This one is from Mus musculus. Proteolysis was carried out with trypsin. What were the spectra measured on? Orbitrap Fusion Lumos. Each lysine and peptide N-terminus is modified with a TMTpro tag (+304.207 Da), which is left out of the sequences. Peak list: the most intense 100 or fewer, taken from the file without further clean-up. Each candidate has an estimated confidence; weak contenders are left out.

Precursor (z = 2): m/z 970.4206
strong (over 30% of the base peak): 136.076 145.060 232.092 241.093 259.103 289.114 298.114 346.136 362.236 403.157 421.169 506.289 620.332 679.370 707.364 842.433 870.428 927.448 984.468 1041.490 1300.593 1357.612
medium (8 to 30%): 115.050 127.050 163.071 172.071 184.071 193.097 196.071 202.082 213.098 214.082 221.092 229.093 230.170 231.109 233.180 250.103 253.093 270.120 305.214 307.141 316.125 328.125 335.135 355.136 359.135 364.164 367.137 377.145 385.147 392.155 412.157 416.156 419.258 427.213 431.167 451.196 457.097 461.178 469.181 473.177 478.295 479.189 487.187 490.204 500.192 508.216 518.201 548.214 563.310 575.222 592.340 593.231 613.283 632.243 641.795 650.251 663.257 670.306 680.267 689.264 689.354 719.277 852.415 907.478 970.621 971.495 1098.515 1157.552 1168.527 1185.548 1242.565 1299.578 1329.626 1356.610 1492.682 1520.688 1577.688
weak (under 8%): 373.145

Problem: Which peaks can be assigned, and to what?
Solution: 115.050 int. GG, 136.076 Imm-Y, 145.060 y(2)-H2O, 163.071 y(2), 172.071 int. GGG, 184.071 int. GSG-H2O, 193.097 int. YG-CO, 202.082 int. GSG, 221.092 int. YG, 229.093 int. GGGG, 232.092 y(3)-H2O, 250.103 y(3), 259.103 int. GSGG, 289.114 y(4)-H2O, 305.214 cleaved tag, 335.135 int. YGGG, 346.136 y(5)-H2O, 362.236 b(1), 403.157 y(6)-H2O, 419.258 b(2), 421.169 y(6), 478.295 a(3), 506.289 b(3), 563.310 b(4), 592.340 a(5), 620.332 b(5), 679.370 a(6), 680.267 y(9)-H2O, 689.354 b(6)-H2O, 707.364 b(6), 842.433 a(7), 852.415 b(7)-H2O, 870.428 b(7), 927.448 b(8), 984.468 b(9), 1041.490 b(10), 1098.515 b(11), 1157.552 a(12), 1185.548 b(12), 1242.565 b(13), 1299.578 b(14), 1356.610 b(15)

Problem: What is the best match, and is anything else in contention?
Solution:
#1 GGSGGSYGGGGSGGGYGGGSGS, probability 99%

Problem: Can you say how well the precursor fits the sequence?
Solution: The calculated m/z comes out at 970.4205, for an error of +0.1 ppm.